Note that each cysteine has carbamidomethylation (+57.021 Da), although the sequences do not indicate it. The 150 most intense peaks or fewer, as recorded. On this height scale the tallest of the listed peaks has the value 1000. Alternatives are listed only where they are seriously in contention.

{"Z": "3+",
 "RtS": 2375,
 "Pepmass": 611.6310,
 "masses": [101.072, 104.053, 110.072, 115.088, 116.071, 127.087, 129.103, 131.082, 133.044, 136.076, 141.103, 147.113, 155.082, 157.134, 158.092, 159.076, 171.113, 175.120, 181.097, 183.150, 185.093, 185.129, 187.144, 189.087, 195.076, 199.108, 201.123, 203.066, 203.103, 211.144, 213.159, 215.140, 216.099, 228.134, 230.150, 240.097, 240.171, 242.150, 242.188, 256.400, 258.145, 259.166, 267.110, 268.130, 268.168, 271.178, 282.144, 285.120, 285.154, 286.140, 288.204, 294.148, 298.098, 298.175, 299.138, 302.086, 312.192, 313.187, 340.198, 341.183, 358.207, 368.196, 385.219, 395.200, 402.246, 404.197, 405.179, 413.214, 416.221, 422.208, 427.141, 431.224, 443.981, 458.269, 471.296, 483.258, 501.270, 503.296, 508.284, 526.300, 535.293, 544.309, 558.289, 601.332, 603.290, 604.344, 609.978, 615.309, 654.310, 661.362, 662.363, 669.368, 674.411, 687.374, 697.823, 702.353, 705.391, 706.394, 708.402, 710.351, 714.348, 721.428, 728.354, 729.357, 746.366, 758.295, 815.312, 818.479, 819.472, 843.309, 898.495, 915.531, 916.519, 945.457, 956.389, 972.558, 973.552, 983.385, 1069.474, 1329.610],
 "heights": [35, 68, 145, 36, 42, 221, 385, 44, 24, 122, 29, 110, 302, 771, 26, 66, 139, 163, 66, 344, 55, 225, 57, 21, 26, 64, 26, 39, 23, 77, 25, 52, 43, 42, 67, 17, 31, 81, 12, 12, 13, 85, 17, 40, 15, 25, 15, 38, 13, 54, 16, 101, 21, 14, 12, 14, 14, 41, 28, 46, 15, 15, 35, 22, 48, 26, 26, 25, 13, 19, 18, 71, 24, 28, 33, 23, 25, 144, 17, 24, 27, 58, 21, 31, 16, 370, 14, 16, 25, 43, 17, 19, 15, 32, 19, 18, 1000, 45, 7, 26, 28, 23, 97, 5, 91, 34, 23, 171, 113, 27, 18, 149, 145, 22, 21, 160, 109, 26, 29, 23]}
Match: AIGTPTSMECHIIQM[Oxidation]K (confidence 0.90)
PTMs: oxidation on M15
Formula: C76H129N21O25S3
Theoretical neutral mass: 1831.8631 Da
Mass error: +4.4 ppm
Protein match: Dipeptidase (HMPREF9195_00559, A0AA87NTU3)
Residues: 322-337
Residues the ladder does not order: A1-I2, T4-E9, C10-I12
Annotated peaks: 101.07 = imm Q; 104.05 = imm M; 110.07 = imm H; 129.10 = y1-H2O+; 133.04 = imm C(cam); 147.11 = y1+; 157.13 = a2+; 185.13 = b2+; 230.15 = y2-CH4SO+; 242.15 = b3+; 294.15 = y2+; 358.21 = y3-CH4SO+; 404.20 = y3-H2O+; 405.18 = y3-NH3+; 422.21 = y3+; 471.30 = y4-CH4SO+; 535.29 = y4+; 945.46 = y7+
Probable second peptide in the scan: SDIKGGSTIGPITTTNLR [z=3] - 175.12 = y1+; 203.07 = b2+; 288.20 = y2+; 402.25 = y3+; 501.27 = b5+; 503.30 = y4+; 558.29 = b6+; 604.34 = y5+; 705.39 = y6+; 746.37 = b8+; 818.48 = y7+; 915.53 = y8+

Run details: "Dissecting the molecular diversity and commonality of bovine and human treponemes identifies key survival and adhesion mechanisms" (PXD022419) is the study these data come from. Sample conditions: material: cell pellet. The peptides come from proteins digested with trypsin. The data come from Q Exactive.